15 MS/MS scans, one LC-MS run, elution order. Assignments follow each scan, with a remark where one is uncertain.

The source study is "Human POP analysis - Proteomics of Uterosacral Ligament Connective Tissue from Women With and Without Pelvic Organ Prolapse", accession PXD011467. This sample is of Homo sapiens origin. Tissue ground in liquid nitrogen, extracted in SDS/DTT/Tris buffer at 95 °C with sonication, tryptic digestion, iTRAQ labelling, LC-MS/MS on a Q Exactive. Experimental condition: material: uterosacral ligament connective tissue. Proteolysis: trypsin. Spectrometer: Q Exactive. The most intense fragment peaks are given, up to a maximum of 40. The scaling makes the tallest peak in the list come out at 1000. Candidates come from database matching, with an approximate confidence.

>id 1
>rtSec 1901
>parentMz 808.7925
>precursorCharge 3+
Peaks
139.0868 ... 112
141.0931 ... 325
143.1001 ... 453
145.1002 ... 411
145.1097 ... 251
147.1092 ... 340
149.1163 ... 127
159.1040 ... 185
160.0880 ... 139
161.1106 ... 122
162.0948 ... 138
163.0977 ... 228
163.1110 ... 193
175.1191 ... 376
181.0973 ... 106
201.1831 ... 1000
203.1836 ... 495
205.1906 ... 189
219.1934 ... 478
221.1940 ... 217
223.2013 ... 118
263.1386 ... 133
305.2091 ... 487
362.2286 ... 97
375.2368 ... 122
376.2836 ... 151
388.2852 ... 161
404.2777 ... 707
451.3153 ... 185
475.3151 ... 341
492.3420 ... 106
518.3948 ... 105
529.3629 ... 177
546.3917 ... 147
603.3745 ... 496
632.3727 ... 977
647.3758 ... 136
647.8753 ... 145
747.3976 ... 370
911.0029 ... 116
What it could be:
- (+304.21)-VAQPTITDNK(+304.21)DGTVTVR selected as M+1 (prob. 99%)
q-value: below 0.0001
Marked peaks: 175.12 -> y1 | 375.24 -> y3 | 632.37 -> y6 | 747.40 -> y7 | 647.38 -> y9^2 | 911.00 -> y14^2 | 404.28 -> b1 | 475.32 -> b2 | 603.37 -> b3 | 376.28 -> a1 | 647.88 -> y9^2 iso1

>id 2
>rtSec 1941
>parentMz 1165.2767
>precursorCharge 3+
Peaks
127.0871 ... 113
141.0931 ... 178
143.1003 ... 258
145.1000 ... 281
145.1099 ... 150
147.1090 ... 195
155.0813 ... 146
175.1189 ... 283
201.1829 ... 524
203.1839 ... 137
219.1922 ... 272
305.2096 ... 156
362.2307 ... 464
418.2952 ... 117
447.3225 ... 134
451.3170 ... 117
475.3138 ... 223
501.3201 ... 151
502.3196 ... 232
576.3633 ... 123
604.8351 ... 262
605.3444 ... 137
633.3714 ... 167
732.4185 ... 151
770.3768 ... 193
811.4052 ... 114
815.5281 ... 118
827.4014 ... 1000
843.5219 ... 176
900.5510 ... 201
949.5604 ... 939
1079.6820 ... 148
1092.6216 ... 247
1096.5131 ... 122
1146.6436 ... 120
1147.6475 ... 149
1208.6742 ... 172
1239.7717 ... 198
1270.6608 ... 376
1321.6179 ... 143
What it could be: no reliable match

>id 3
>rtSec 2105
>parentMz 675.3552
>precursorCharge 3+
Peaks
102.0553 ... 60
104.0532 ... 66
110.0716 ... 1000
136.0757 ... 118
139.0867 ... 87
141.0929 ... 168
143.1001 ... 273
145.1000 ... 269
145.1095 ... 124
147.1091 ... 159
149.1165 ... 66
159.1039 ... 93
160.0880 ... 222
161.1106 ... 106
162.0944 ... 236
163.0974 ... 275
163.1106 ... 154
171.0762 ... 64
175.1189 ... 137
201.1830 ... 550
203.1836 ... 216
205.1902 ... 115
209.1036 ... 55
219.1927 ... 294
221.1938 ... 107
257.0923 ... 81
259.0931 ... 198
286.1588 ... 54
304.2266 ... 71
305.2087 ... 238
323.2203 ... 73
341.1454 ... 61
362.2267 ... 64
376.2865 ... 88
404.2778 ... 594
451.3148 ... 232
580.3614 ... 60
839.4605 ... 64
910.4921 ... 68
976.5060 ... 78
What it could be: none found

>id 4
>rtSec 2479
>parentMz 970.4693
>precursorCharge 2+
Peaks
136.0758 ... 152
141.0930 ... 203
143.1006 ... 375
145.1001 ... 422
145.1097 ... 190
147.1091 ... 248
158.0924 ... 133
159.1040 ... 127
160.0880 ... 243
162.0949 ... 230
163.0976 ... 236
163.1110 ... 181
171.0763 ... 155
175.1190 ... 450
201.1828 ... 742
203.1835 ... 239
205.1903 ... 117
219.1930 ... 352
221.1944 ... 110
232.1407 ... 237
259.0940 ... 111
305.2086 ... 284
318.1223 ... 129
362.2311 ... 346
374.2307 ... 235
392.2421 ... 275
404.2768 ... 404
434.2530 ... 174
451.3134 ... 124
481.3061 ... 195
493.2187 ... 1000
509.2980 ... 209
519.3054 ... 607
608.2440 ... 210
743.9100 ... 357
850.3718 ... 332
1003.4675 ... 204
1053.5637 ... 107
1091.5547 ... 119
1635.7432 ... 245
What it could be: none found

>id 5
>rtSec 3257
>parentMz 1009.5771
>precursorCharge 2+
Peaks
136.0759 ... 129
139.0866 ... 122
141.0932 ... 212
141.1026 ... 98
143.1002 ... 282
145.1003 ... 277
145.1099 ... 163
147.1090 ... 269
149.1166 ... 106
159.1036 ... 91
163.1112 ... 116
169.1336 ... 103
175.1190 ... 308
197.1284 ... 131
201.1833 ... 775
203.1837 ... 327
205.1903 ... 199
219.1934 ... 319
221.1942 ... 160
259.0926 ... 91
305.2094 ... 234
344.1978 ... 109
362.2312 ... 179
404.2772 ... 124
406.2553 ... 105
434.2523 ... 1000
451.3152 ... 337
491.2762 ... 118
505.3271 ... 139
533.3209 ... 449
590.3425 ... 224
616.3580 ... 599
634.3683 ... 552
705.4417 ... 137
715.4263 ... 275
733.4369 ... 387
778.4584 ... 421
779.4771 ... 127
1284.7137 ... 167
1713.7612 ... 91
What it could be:
- (+304.21)-EVTVPVFYPTEK(+304.21) selected as M+1 (prob. 99%)
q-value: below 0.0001
Marked peaks: 451.32 -> y1 | 778.46 -> y4 | 1284.71 -> y8 | 434.25 -> b1 | 533.32 -> b2 | 634.37 -> b3 | 733.44 -> b4 | 616.36 -> b3-H2O | 715.43 -> b4-H2O | 406.26 -> a1 | 505.33 -> a2 | 705.44 -> a4 | 169.13 -> internal VP-CO | 197.13 -> internal VP | 344.20 -> internal PVF | 136.08 -> imm Y | 305.21 -> whole tag

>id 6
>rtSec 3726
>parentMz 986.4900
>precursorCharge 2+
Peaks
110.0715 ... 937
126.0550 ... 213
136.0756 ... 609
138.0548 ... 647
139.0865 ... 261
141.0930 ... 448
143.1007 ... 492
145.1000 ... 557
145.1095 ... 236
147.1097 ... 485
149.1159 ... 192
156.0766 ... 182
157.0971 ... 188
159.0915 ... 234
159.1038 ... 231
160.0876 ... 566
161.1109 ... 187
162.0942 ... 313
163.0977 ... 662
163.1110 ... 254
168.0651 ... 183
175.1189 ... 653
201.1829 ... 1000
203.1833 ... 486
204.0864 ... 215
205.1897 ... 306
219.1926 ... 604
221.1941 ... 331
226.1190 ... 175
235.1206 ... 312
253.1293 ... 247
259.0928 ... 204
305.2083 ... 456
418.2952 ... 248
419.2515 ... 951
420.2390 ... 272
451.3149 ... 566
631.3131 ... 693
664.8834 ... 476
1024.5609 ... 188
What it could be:
- (+304.21)-NIC(+57.02)FTVWDVGGQDR selected as M+1 (prob. 55%)
- something unlisted (prob. 45%)
Marked peaks: 175.12 -> y1 | 631.31 -> y6 | 419.25 -> b1 | 159.09 -> imm W

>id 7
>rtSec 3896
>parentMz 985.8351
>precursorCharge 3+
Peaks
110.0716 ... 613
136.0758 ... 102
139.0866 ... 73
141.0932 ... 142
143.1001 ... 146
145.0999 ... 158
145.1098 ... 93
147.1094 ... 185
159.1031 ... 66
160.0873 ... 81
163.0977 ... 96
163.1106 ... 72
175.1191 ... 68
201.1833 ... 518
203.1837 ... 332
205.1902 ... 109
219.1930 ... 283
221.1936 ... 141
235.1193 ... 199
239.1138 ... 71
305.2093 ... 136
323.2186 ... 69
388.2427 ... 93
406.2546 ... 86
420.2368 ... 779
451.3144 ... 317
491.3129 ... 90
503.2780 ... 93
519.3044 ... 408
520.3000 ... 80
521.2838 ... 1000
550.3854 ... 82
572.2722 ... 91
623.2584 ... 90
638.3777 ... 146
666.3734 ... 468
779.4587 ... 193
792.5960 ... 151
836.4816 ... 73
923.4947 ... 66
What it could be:
- (+304.21)-TDPHLC(+57.02)DFLETHFLDEEVK(+304.21) selected as M+2 (prob. 80%)
- something unlisted (prob. 20%)
Marked peaks: 451.31 -> y1 | 550.39 -> y2 | 923.49 -> y5 | 406.25 -> b1 | 521.28 -> b2 | 572.27 -> b7^2 | 503.28 -> b2-H2O | 623.26 -> internal PHLC(+57.02)D | 110.07 -> imm H | 305.21 -> whole tag

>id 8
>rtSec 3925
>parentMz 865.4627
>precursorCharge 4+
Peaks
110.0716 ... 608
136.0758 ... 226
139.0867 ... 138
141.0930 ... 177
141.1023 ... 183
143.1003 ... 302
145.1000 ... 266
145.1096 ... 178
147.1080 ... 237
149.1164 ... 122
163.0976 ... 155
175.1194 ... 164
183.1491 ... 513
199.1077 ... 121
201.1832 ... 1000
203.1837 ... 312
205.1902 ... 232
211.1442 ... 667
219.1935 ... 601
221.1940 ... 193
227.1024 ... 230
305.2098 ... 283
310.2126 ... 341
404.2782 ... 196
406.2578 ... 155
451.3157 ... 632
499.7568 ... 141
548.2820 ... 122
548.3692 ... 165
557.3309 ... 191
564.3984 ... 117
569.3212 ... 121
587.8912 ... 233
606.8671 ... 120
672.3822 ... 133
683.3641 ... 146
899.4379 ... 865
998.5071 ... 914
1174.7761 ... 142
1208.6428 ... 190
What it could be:
- (+304.21)-TYNTDVPLVLMNSFNTDEDTK(+304.21)K(+304.21) selected as M+1 (prob. 85%)
- something unlisted (prob. 15%)
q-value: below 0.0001
Marked peaks: 451.32 -> y1 | 672.38 -> y6^2 | 406.26 -> b1 | 569.32 -> b2 | 683.36 -> b3 | 899.44 -> b5 | 998.51 -> b6 | 1208.64 -> b8 | 310.21 -> internal VPL | 136.08 -> imm Y | 305.21 -> whole tag

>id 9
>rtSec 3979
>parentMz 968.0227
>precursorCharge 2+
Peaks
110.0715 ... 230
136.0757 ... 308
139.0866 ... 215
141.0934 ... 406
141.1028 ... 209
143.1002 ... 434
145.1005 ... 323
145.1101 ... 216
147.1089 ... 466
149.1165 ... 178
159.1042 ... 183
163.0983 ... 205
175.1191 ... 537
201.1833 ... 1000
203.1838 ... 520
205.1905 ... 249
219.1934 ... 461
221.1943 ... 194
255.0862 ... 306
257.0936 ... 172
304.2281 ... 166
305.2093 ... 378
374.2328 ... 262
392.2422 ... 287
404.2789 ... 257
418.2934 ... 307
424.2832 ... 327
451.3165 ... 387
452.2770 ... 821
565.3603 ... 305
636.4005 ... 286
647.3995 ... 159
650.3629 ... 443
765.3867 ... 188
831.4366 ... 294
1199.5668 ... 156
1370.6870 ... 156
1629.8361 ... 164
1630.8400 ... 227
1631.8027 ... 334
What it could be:
- (+304.21)-FIAVGYVDDTQFVR selected as M+1 (prob. 99%)
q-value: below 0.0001
Marked peaks: 175.12 -> y1 | 650.36 -> y5 | 765.39 -> y6 | 1199.57 -> y10 | 452.28 -> b1 | 565.36 -> b2 | 636.40 -> b3 | 424.28 -> a1 | 136.08 -> imm Y | 305.21 -> whole tag

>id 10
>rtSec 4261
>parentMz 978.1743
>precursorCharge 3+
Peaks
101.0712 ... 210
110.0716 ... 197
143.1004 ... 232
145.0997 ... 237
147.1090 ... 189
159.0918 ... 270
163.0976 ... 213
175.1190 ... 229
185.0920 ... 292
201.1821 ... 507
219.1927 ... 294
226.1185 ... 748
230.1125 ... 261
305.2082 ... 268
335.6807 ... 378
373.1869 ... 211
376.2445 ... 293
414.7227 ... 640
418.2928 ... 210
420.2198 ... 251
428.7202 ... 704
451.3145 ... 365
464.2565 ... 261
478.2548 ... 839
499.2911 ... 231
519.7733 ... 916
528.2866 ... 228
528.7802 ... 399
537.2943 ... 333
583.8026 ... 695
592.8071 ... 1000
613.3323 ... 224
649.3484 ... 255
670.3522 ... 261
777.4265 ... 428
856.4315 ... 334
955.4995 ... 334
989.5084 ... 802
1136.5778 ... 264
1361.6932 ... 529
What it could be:
- (+304.21)-GHNGWVTQIATTPQFPDMILSASR selected as M+1 (prob. 99%)
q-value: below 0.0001
Marked peaks: 175.12 -> y1 | 420.22 -> y4 | 777.43 -> y7 | 989.51 -> y9 | 1136.58 -> y10 | 1361.69 -> y12 | 499.29 -> b2 | 613.33 -> b3 | 670.35 -> b4 | 335.68 -> b4^2 | 856.43 -> b5 | 428.72 -> b5^2 | 955.50 -> b6 | 478.25 -> b6^2 | 528.78 -> b7^2 | 592.81 -> b8^2 | 649.35 -> b9^2 | 519.77 -> b7-H2O^2 | 583.80 -> b8-H2O^2 | 226.12 -> internal PQ | 230.11 -> internal TQ | 373.19 -> internal PQF | 101.07 -> imm Q | 110.07 -> imm H | 159.09 -> imm W

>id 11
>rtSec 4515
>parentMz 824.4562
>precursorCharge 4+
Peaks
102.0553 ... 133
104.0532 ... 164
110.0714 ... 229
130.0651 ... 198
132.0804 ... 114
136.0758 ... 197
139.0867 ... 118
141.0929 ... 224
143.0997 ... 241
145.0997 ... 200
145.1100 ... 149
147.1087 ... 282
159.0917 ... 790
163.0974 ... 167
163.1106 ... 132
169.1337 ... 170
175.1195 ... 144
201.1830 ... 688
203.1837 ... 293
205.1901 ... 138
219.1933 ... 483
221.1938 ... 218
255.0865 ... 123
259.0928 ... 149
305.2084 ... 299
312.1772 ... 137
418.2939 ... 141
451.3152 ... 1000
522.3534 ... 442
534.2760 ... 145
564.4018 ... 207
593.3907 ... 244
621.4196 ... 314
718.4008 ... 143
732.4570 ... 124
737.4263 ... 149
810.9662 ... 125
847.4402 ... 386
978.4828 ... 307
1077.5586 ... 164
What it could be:
- (+304.21)-FLFVDK(+304.21)N(+0.98)FINSPVAQADWAAK(+304.21) (prob. 65%)
- something unlisted (prob. 35%)
Marked peaks: 451.32 -> y1 | 522.35 -> y2 | 593.39 -> y3 | 737.43 -> b7^2 | 810.97 -> b8^2 | 159.09 -> imm W

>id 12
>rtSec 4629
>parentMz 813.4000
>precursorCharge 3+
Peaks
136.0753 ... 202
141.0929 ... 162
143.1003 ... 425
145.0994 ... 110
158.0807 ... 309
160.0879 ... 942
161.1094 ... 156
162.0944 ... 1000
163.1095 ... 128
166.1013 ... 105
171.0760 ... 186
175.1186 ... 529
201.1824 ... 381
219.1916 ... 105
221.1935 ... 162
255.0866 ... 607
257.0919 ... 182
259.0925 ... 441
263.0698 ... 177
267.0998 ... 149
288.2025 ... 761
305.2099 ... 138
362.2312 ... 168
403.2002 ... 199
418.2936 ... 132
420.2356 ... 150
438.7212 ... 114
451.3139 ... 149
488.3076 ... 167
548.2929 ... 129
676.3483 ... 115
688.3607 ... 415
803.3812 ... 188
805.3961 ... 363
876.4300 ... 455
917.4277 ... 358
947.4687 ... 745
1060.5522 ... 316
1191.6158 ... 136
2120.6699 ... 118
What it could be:
- (+304.21)-DQQEAALVDM(+15.99)VNDGVEDLR selected as M+1 (prob. 99%)
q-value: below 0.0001
Marked peaks: 175.12 -> y1 | 288.20 -> y2 | 688.36 -> y6 | 803.38 -> y7 | 917.43 -> y8 | 420.24 -> b1 | 548.29 -> b2 | 676.35 -> b3 | 805.40 -> b4 | 876.43 -> b5 | 947.47 -> b6 | 1060.55 -> b7 | 305.21 -> whole tag

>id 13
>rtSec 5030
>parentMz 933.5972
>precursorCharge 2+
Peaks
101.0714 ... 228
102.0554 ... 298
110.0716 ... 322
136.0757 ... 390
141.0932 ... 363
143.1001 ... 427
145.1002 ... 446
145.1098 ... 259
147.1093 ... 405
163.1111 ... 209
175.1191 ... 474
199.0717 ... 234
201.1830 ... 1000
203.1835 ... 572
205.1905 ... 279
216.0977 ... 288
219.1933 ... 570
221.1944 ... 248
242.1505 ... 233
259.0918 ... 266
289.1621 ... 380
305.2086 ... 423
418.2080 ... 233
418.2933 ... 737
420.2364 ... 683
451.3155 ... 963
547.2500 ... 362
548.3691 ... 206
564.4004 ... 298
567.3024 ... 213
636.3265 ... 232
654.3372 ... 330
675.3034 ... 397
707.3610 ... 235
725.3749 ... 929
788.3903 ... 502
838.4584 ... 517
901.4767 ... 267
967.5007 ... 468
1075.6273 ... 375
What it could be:
- (+304.21)-LGTLSALDILIK(+304.21) selected as M+1 (prob. 50%)
- something unlisted (prob. 50%)
Marked peaks: 451.32 -> y1 | 564.40 -> y2 | 418.29 -> b1 | 1075.63 -> b8 | 548.37 -> a3

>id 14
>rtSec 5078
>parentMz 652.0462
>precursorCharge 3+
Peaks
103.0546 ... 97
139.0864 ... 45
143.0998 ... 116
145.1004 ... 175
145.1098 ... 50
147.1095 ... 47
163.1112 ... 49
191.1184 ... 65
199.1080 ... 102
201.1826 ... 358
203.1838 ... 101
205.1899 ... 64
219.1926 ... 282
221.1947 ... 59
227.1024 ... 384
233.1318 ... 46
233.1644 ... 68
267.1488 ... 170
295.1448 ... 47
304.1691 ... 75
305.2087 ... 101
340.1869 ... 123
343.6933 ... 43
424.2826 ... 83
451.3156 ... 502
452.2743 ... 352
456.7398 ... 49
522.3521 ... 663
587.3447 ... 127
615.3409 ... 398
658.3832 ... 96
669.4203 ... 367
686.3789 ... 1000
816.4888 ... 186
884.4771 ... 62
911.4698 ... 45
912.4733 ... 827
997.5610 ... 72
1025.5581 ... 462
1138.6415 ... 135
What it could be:
- (+304.21)-FYAPELLFFAK(+304.21) (prob. 99%)
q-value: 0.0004
Marked peaks: 451.32 -> y1 | 522.35 -> y2 | 669.42 -> y3 | 816.49 -> y4 | 452.27 -> b1 | 615.34 -> b2 | 686.38 -> b3 | 912.47 -> b5 | 1025.56 -> b6 | 1138.64 -> b7 | 424.28 -> a1 | 587.34 -> a2 | 658.38 -> a3 | 884.48 -> a5 | 997.56 -> a6 | 199.11 -> internal PE-CO | 227.10 -> internal PE | 267.15 -> internal FF-CO | 295.14 -> internal FF | 340.19 -> internal PEL | 305.21 -> whole tag

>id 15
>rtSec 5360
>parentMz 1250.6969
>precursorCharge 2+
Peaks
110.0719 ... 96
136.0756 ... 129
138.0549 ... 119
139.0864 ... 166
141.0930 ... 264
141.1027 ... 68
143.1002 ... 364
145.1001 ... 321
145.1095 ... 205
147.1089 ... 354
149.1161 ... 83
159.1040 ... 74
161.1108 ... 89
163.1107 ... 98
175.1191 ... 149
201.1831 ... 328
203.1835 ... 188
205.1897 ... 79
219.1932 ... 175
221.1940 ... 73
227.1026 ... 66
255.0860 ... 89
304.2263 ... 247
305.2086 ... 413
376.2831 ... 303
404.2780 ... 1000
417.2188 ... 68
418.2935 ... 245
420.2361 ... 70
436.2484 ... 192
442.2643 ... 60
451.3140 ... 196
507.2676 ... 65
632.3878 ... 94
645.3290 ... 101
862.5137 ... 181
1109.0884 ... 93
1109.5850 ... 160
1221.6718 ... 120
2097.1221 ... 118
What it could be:
- (+304.21)-VPTTGIIEYPFDLQSVIFR selected as M+1 (prob. 60%)
- something unlisted (prob. 40%)
Marked peaks: 175.12 -> y1 | 862.51 -> y7 | 1221.67 -> y10 | 404.28 -> b1 | 376.28 -> a1 | 136.08 -> imm Y